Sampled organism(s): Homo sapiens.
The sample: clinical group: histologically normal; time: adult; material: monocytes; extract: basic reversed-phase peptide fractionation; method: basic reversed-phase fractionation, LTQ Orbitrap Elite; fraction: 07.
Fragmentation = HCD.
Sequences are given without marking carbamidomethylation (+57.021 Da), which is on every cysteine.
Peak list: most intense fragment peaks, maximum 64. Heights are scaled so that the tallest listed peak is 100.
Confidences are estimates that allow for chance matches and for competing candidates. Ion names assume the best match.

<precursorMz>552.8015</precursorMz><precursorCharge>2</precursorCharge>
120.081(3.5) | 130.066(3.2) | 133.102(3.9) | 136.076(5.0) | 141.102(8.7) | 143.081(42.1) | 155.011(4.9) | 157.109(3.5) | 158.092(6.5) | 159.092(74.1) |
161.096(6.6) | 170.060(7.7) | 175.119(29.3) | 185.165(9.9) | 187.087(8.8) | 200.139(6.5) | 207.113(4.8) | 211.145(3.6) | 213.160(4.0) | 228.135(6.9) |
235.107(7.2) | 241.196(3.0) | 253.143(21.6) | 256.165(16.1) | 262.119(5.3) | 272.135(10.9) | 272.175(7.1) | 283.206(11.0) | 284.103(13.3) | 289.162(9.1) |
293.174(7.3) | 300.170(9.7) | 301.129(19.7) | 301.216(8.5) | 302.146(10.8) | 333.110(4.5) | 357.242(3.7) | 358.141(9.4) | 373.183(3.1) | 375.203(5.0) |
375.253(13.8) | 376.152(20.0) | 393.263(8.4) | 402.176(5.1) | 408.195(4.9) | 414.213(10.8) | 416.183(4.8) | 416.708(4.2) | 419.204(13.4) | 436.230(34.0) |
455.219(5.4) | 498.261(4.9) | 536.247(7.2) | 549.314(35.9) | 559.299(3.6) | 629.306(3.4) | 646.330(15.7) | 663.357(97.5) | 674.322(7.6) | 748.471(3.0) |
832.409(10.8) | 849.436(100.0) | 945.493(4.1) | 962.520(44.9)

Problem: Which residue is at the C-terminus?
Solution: The residue is arginine (R).

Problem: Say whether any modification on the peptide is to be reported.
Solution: Yes, report carbamylation on the N-terminus.

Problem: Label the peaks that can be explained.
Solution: immonium F (120.081); b1 (143.081); y1-H2O (157.109); y1-NH3 (158.092); immonium W (159.092); y1 (175.119); internal-NI-CO (200.139); internal-NI (228.135); b2 (256.165); internal-FN (262.119); y2-NH3 (272.135); internal-LW-CO (272.175); y2 (289.162); internal-LW (300.170); internal-WN (301.129); internal-NIF (375.203); internal-LWN (414.213); y6-NH3^2+ (416.708); y3-NH3 (419.204); y3 (436.230); y4 (549.314); y5-NH3 (646.330); y5 (663.357); y6-NH3 (832.409); y6 (849.436); y7-NH3 (945.493); y7 (962.520)

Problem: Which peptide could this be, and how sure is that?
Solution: (+43.01)-VLWNIFNR
Estimated probability: 0.99

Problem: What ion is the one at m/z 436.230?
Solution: The ion at m/z 436.230 is y3, corresponding to the last 3 residues (FNR), charge 1+.

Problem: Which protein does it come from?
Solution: Apoptosis-inducing factor 1, mitochondrial (AIFM1, O95831), residues 577 to 584.

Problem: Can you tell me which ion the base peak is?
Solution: The peak at m/z 849.436 is the ion y6, which here means the last 6 residues (WNIFNR), charge 1+.